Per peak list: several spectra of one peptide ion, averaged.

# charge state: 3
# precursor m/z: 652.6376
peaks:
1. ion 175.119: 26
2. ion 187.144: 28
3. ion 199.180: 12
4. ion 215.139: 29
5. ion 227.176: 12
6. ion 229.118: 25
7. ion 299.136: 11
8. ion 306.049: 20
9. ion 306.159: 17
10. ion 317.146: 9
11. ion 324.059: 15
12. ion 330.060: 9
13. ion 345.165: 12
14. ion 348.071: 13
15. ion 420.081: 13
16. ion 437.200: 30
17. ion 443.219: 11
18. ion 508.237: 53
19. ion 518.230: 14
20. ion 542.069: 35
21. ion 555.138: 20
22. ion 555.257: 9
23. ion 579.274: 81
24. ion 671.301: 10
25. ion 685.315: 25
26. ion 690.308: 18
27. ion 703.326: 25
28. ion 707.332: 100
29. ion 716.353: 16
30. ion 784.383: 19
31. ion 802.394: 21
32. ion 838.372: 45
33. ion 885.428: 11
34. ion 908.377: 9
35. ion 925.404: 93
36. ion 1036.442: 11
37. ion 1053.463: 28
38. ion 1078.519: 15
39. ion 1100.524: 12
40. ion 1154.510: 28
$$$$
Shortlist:
#1 LTDSGTGAVTQSMQAAMMR | 99%
Chemical formula: C77H134N24O29S3; Monoisotopic mass: 1954.8911 Da; Intensity explained: 75%; Cleavages seen: 12 of 18; Order taken from the database: L1-T2, D3-A8
Peak identities:
175.119 y1
187.144 a2
215.139 b2
299.136 internal-TQS-H2O
306.159 y2
317.146 internal-TQS
437.200 y3
508.237 y4
518.230 y9-H2O++
579.274 y5
685.315 b8-H2O
690.308 y6-NH3
703.326 b8
707.332 y6
784.383 b9-H2O
802.394 b9
838.372 y7
885.428 b10-H2O
908.377 y8-NH3
925.404 y8
1036.442 y9-NH3
1053.463 y9
1100.524 b12-H2O
1154.510 y10

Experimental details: Taxon: Escherichia coli. Fragmentation by HCD.